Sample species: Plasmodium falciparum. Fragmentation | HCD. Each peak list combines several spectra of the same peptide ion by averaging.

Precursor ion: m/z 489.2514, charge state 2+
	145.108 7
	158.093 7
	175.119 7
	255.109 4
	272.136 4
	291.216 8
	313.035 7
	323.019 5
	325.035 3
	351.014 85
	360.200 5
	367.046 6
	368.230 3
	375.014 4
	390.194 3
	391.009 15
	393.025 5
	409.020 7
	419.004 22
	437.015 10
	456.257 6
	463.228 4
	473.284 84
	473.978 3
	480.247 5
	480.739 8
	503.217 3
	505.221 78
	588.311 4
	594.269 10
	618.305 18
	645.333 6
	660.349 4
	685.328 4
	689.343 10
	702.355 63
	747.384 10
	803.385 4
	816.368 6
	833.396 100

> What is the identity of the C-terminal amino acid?
It is arginine (R).

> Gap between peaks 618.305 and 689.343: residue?
Gap of 71.038 observed, consistent with residue mass 71.037 for alanine (A).

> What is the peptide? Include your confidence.
- (itraq4)-MGGDIANR (confidence 99%)

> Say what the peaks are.
473.284: y4 | 505.221: b4 | 702.355: y7 | 618.305: b5 | 689.343: b6 | 480.739: prec-NH3 2+ | 175.119: y1 | 145.108: whole tag | 158.093: y1-NH3 | 645.333: y6 | 456.257: y4-NH3 | 360.200: y3 | 480.247: prec-H2O 2+ | 685.328: y7-NH3 | 803.385: b7 | 588.311: y5 | 272.136: y2-NH3 | 390.194: b3

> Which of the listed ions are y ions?
y1, y3, y4, y5, y6 and y7.

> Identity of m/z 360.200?
It is y3 at m/z 360.200: the last 3 residues (ANR), charge 1+.

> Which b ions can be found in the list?
b3, b4, b5, b6 and b7.